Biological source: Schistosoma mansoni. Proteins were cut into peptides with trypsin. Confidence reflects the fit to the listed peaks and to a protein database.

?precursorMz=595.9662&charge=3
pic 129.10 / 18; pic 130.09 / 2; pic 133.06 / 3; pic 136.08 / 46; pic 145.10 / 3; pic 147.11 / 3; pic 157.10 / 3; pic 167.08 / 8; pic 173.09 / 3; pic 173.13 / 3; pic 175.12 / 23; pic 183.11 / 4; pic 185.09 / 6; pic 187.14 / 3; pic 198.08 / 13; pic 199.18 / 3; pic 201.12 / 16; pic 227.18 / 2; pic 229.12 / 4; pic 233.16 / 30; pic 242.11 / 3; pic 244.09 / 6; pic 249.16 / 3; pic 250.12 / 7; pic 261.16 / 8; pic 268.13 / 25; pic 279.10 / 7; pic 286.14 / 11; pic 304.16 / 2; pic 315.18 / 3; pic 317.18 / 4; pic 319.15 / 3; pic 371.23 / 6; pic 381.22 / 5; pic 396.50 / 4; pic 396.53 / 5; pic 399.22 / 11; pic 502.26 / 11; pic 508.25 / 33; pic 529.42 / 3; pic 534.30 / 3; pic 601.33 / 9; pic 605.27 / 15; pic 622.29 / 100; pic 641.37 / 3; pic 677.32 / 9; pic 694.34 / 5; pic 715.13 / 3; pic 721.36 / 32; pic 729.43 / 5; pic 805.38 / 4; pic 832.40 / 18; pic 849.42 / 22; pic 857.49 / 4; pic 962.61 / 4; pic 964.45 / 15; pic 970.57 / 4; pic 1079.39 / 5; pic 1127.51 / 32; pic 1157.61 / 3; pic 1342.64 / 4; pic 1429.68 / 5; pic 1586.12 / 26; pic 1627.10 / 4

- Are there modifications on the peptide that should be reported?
  No, none.

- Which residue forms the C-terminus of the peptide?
  Arginine, R.

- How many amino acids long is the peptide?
  Number of residues: 15.

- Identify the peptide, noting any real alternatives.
  LFPSTIYDQVNGFER (near certain)

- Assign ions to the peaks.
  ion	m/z
y5	622.29
Imm-Y	136.08
y4	508.25
y6	721.36
y9	1127.51
a2	233.16
int. PST-H2O	268.13
y1	175.12
y7	849.42
y7-NH3	832.40
y8	964.45
y5-NH3	605.27
int. PSTI	399.22
int. PST	286.14
int. PSTIYD	677.32
b2	261.16
int. PS-H2O	167.08
int. YD	279.10
int. DQ	244.09
int. PS	185.09
b6-H2O	641.37
int. PS-CO	157.10
y2	304.16

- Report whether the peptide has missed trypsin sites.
  None present.